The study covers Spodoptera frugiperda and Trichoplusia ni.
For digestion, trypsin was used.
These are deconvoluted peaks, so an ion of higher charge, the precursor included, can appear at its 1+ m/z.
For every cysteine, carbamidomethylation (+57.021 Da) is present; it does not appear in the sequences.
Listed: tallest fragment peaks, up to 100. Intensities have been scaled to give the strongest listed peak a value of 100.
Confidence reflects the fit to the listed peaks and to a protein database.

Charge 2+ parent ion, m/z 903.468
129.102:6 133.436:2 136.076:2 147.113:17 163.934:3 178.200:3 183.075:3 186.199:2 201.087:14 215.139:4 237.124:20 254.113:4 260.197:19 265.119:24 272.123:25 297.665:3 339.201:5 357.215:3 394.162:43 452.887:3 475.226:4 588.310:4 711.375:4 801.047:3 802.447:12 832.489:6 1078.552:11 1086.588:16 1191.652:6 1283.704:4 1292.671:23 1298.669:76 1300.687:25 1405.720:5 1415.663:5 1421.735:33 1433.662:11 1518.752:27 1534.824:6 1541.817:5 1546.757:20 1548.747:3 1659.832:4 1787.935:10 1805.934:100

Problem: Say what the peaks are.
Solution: y1 +K (147.113), y2 +L (260.197), y7 (832.489), y9 +MD (1078.552), y10 +I (1191.652), y11 +T (1292.671), y12 +E (1421.735), y12²⁺ (711.375), y13 +L (1534.824), b2 +EA (201.087), b3 +A (272.123), b13 (1433.662), b14 +I (1546.757), b15 +L (1659.832), y1-H2O (129.102), b2-H2O (183.075), b3-H2O (254.113), b13-H2O (1415.663), a14 (1518.752), prec (1805.934), internal ETIM (475.226)

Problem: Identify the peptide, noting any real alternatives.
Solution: EAALETIMDRDSTILK (0.99)

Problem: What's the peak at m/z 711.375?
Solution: The peak at m/z 711.375 is the ion y12²⁺, which here means the last 12 residues (ETIMDRDSTILK), charge 2+.

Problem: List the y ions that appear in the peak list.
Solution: y1, y2, y7, y9, y10, y11, y12 and y13.

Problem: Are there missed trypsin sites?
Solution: The chain stayed uncut after R10, which makes 1.